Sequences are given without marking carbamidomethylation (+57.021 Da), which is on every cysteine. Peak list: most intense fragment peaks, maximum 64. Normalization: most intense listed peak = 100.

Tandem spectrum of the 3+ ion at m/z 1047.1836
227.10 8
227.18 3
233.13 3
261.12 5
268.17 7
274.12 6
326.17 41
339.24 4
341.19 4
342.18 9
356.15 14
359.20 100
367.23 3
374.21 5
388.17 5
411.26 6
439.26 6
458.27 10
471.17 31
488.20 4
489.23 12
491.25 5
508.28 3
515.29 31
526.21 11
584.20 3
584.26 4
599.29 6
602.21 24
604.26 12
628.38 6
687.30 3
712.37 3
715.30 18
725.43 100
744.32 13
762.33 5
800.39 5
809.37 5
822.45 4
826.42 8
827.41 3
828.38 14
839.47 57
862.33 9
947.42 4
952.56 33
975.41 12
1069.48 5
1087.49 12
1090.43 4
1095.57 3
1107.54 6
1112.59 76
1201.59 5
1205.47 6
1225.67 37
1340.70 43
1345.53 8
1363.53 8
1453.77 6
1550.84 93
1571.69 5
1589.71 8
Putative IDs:
1) ILPEEDMPYLDDGTPLDICLNPLGVPSR (0.99)
Theoretical neutral mass: 3138.5253 Da
Share of listed intensity explained: 82%
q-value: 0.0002
Residues whose order the peaks leave open: P3-M7, P8-L10, D11-T14, P15-L16, P26-R28
Peaks accounted for:
227.10 8 n/a
227.18 3 b2
233.13 3 int. PY-CO
261.12 5 int. PY
268.17 7 int. PLG
274.12 6 int. IC
326.17 41 int. PLD
339.24 4 n/a
341.19 4 y3-H2O
342.18 9 y3-NH3
356.15 14 int. PEE
359.20 100 y3
367.23 3 int. PLGV
374.21 5 int. PYL
388.17 5 int. CLN
411.26 6 n/a
439.26 6 int. PLDI
458.27 10 y4
471.17 31 int. PEED
488.20 4 n/a
489.23 12 int. PYLD
491.25 5 n/a
508.28 3 n/a
515.29 31 y5
526.21 11 n/a
584.20 3 n/a
584.26 4 n/a
599.29 6 int. PLDIC
602.21 24 int. PEEDM
604.26 12 int. PYLDD
628.38 6 y6
687.30 3 n/a
712.37 3 int. PLDICL
715.30 18 n/a
725.43 100 y7
744.32 13 n/a
762.33 5 n/a
800.39 5 a7
809.37 5 n/a
822.45 4 y8-NH3
826.42 8 n/a
827.41 3 n/a
828.38 14 b7
839.47 57 y8
862.33 9 n/a
947.42 4 n/a
952.56 33 y9
975.41 12 n/a
1069.48 5 n/a
1087.49 12 n/a
1090.43 4 n/a
1095.57 3 y10-NH3
1107.54 6 n/a
1112.59 76 y10
1201.59 5 b10
1205.47 6 n/a
1225.67 37 y11
1340.70 43 y12
1345.53 8 n/a
1363.53 8 n/a
1453.77 6 n/a
1550.84 93 y14
1571.69 5 b14-H2O
1589.71 8 b14

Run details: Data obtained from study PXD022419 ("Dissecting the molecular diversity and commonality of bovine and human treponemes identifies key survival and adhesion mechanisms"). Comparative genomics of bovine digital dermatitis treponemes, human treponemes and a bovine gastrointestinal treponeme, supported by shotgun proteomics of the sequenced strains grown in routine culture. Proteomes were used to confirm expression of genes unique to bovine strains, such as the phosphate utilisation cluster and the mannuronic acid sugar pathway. Conditions of this sample: organism: Treponema phagedenis; material: cell pellet. enzyme=trypsin. Instrument: Q Exactive.